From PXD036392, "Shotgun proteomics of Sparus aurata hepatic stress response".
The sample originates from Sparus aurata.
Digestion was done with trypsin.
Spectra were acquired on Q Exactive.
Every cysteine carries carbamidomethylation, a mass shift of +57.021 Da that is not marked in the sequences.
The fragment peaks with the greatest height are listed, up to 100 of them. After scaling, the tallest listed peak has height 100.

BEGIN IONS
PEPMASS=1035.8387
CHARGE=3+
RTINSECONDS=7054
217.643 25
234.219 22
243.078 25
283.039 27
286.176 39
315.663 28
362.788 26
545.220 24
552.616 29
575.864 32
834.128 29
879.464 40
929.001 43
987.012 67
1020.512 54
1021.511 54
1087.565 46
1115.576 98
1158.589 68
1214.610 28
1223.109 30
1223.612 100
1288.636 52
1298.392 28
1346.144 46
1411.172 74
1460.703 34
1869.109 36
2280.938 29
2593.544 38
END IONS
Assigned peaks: 879.464: y17++ | 929.001: y18++ | 1158.589: y23++ | 1223.109: y24++ | 1288.636: y25++ | 1346.144: y26++ | 286.176: b3 | 1214.610: y24-NH3++
Hits:
1. SVVEDMESGTVDVSAARPGSQSISGLLEER - 0.60